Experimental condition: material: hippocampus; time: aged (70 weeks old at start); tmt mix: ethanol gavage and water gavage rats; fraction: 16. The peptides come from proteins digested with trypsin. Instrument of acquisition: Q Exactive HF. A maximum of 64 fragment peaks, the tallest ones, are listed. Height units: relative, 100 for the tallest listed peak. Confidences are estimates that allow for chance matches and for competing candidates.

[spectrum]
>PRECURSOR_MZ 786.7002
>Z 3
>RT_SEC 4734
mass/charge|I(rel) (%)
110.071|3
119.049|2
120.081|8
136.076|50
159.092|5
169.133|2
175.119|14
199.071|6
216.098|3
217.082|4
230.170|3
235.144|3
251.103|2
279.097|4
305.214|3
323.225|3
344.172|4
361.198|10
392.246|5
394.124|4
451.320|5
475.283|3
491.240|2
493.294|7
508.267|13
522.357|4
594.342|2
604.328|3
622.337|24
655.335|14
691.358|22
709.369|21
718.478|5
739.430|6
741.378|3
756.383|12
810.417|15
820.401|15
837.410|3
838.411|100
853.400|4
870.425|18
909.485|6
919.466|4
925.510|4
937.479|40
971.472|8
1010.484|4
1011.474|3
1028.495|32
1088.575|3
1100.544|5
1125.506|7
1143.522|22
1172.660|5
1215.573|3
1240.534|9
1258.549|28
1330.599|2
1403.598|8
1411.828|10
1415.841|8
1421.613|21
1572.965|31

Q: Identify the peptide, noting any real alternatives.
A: [TMTpro]-STESEVYDDGTNTFFWR (high, 99%)

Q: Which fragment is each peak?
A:
175.119	y1
361.198	y2
508.267	y3
655.335	y4
756.383	y5
870.425	y6
971.472	y7
1028.495	y8
1143.522	y9
1258.549	y10
1421.613	y11
392.246	b1
493.294	b2
622.337	b3
709.369	b4
838.411	b5
937.479	b6
1100.544	b7
1215.573	b8
1330.599	b9
344.172	y2-NH3
491.240	y3-NH3
853.400	y6-NH3
1010.484	y8-H2O
1011.474	y8-NH3
1125.506	y9-H2O
1240.534	y10-H2O
1403.598	y11-H2O
475.283	b2-H2O
604.328	b3-H2O
691.358	b4-H2O
820.401	b5-H2O
919.466	b6-H2O
594.342	a3
810.417	a5
909.485	a6
199.071	internal ES-H2O
216.098	internal TN
217.082	internal ES
251.103	internal YD-CO
279.097	internal YD
394.124	internal YDD
120.081	imm(F)
136.076	imm(Y)
159.092	imm(W)
305.214	whole tag

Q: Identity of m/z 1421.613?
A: The signal at m/z 1421.613 is annotated y11: the last 11 residues (YDDGTNTFFWR), charge 1+.